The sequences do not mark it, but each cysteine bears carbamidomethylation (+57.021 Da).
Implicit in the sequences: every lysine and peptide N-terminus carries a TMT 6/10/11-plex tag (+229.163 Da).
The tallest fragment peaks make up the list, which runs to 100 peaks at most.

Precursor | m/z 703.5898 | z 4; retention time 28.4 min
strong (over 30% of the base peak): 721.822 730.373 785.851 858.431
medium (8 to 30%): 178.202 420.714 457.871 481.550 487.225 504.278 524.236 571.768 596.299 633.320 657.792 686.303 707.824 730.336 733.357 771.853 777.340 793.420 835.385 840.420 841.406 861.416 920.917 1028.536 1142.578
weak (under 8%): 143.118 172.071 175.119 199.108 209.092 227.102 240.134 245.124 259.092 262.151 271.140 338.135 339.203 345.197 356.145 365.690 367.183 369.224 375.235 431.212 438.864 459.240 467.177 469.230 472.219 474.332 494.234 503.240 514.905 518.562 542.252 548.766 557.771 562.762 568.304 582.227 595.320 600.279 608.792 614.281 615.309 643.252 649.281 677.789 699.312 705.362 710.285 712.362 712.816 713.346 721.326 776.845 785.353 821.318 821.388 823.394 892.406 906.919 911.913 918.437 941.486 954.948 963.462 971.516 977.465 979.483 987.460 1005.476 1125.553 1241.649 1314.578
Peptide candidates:
* DNHHQGSHGDGAQVNGIQPEEISR (99%)
Bonds covered: 23 of 23; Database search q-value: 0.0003; Protein: General vesicular transport factor p115 (Uso1, Q9Z1Z0); Position in protein: 711-734; Residues the ladder does not order: none
Peaks accounted for:
* 175.12 = y1 +R
* 262.15 = y2 +S
* 375.24 = y3 +I
* 504.28 = y4 +E
* 633.32 = y5 +E
* 730.37 = y6 +P
* 365.69 = y6++
* 858.43 = y7 +Q
* 971.52 = y8 +I
* 1028.54 = y9 +G
* 1142.58 = y10 +N
* 1241.65 = y11 +V
* 345.20 = b1 +D
* 459.24 = b2 +N
* 596.30 = b3 +H
* 733.36 = b4 +H
* 367.18 = b4++
* 245.12 = b4+++
* 861.42 = b5 +Q
* 431.21 = b5++
* 918.44 = b6 +G
* 1005.48 = b7 +S
* 503.24 = b7++
* 571.77 = b8++ +H
* 600.28 = b9++ +G
* 1314.58 = b10 +D
* 657.79 = b10++
* 438.86 = b10+++
* 686.30 = b11++ +G
* 457.87 = b11+++
* 721.82 = b12++ +A
* 481.55 = b12+++
* 785.85 = b13++ +Q
* 524.24 = b13+++
* 835.39 = b14++ +V
* 892.41 = b15++ +N
* 920.92 = b16++ +G
* 614.28 = b16+++
* 977.47 = b17++ +I
* 615.31 = y5-H2O
* 712.36 = y6-H2O
* 713.35 = y6-NH3
* 840.42 = y7-H2O
* 841.41 = y7-NH3
* 420.71 = y7-H2O++
* 1125.55 = y10-NH3
* 987.46 = b7-H2O
* 494.23 = b7-H2O++
* 562.76 = b8-H2O++
* 649.28 = b10-NH3++
* 677.79 = b11-NH3++
* 712.82 = b12-H2O++
* 776.85 = b13-H2O++
* 777.34 = b13-NH3++
* 911.91 = b16-H2O++
* 568.30 = a3
* 705.36 = a4
* 172.07 = internal NG
* 199.11 = internal PE-CO
* 209.09 = internal PE-H2O
* 227.10 = internal PE
* 259.09 = internal EE
* 271.14 = internal VNG
* 338.14 = internal PEE-H2O
* 339.20 = internal IQP
* 356.15 = internal PEE
* 469.23 = internal PEEI

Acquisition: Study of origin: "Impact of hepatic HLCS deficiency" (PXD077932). The sample was prepared from Mus musculus. Sample details: run type: fraction series; material: liver; genotype: Hlcs floxed; time: 24 h fasted; tmt mix: eGFP-injected control and iCre-injected Hlcs liver knockout; fraction: 14. Digestion enzyme: trypsin. The instrument in this experiment was Orbitrap Fusion Lumos; ions were fragmented by HCD.